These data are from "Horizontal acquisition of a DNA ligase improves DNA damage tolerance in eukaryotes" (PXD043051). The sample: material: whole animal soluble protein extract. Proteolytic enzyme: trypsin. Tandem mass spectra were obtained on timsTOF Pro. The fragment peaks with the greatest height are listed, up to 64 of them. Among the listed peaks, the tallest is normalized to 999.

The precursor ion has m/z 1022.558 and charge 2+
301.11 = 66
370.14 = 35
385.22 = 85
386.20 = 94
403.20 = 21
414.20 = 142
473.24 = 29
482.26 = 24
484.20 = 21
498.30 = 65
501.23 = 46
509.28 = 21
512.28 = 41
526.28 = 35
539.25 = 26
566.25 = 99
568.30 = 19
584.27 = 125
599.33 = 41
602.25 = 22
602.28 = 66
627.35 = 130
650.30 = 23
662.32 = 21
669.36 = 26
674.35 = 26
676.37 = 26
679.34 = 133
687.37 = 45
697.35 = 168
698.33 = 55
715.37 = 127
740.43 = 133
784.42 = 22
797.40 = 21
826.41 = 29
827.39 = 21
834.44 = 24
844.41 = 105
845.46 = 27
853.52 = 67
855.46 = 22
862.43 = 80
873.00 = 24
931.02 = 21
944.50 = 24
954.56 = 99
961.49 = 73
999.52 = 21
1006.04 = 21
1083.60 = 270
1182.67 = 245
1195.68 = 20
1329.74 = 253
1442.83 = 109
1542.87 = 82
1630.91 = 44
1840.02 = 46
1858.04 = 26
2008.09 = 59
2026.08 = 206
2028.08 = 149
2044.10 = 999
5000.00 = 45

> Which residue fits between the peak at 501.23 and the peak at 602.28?
Here the gap is 101.05, a match for threonine (T) with its residue mass of 101.05.

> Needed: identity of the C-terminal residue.
That is lysine (K).

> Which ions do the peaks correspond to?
{"y3": 385.22, "y4": 498.30, "y5": 627.35, "y6": 740.43, "y7": 853.52, "y8": 954.56, "y9": 1083.60, "y10": 1182.67, "y11": 1329.74, "y12": 1442.83, "y14": 1630.91, "y16": 1858.04, "b3": 301.11, "b4": 414.20, "b5": 501.23, "b6": 602.28, "b7": 715.37, "b8": 862.43, "b9": 961.49, "y16-H2O": 1840.02, "b5-NH3": 484.20, "b6-H2O": 584.27, "b7-H2O": 697.35, "b7-NH3": 698.33, "b8-H2O": 844.41, "a7": 687.37, "precursor": 2044.10}

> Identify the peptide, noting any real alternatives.
* GENLSTLFVETLLELHTK (prob. 99%)

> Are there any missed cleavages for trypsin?
There are none.

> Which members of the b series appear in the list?
b3, b4, b5, b6, b7, b8 and b9.